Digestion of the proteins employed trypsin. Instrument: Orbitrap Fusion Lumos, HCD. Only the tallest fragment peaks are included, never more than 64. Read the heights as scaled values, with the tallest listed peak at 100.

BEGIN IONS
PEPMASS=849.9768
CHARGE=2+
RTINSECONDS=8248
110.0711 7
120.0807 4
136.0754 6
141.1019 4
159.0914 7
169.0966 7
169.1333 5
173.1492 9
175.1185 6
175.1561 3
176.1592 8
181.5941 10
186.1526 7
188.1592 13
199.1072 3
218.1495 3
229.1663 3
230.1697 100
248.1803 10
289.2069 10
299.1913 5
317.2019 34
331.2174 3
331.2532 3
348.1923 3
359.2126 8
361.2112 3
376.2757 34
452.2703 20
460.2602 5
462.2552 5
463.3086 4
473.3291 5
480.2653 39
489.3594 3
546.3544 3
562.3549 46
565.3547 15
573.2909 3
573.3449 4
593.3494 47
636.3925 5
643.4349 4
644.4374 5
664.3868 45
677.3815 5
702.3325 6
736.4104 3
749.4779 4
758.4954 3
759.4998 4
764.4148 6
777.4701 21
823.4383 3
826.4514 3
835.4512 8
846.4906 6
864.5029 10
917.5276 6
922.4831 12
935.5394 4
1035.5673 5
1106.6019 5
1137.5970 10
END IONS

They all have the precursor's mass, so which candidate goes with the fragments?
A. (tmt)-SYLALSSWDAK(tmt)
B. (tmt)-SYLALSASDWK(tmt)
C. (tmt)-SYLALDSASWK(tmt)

B. Match counts for b and y ions: 12 for A, 16 for B and 11 for C.

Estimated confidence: near certain, 99%
Interpreted peaks: y1 376.2757 | y2 562.3549 | y3 677.3815 | y4 764.4148 | y5 835.4512 | y6 922.4831 | y7 1035.5673 | y8 1106.6019 | b1 317.2019 | b2 480.2653 | b3 593.3494 | b4 664.3868 | b5 777.4701 | b6 864.5029 | b7 935.5394 | b9 1137.5970 | b2-H2O 462.2552 | b6-H2O 846.4906 | b7-H2O 917.5276 | a1 289.2069 | a2 452.2703 | a3 565.3547 | a4 636.3925 | a5 749.4779 | int(YLA) 348.1923 | immonium Y 136.0754 | immonium W 159.0914 | whole tag 230.1697